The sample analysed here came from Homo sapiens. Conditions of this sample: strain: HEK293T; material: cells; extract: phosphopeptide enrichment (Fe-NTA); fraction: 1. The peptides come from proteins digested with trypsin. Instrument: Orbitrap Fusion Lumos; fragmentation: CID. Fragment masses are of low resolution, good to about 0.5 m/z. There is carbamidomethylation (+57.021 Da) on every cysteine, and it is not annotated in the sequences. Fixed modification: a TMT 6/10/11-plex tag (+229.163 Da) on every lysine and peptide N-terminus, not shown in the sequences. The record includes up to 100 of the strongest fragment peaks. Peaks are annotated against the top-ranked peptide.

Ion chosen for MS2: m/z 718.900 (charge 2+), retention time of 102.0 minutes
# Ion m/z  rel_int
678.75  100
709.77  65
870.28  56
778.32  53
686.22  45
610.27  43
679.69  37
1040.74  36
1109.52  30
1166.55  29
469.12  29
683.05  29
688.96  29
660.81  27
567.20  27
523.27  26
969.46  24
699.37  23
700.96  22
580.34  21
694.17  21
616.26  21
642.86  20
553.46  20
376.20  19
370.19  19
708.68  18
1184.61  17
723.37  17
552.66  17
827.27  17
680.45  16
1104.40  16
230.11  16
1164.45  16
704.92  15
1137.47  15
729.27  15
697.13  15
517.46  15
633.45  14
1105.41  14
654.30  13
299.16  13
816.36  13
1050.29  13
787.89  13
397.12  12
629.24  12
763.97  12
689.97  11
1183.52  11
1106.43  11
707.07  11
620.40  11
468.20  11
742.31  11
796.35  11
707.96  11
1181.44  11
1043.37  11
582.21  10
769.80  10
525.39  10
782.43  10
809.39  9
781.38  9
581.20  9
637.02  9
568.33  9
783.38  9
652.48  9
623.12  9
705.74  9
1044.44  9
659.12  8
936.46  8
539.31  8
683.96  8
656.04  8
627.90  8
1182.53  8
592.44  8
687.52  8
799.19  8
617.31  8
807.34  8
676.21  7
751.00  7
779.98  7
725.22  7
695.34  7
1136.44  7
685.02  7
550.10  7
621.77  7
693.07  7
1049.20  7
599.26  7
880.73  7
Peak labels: y1 at 376.20; y2 at 523.27; y3 at 610.27; y4 at 723.37; y5 at 870.28; y6 at 969.46; y7 at 1040.74; b1 at 397.12; b2 at 468.20; b3 at 567.20; b5 at 827.27; y3-H2O at 592.44; b2-H3PO4 at 370.19; b4-H3PO4 at 616.26; b5-H2O at 809.39; b6-H3PO4 at 816.36; precursor-H2O(2+) at 709.77; b3 isotope at 568.33; b4-H3PO4 isotope at 617.31
Match: S(ph)AVFLSFK (prob. 99%)
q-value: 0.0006
Protein: Lethal(3)malignant brain tumor-like protein 3 (L3MBTL3, Q96JM7)
Order not fixed by the main ion series: none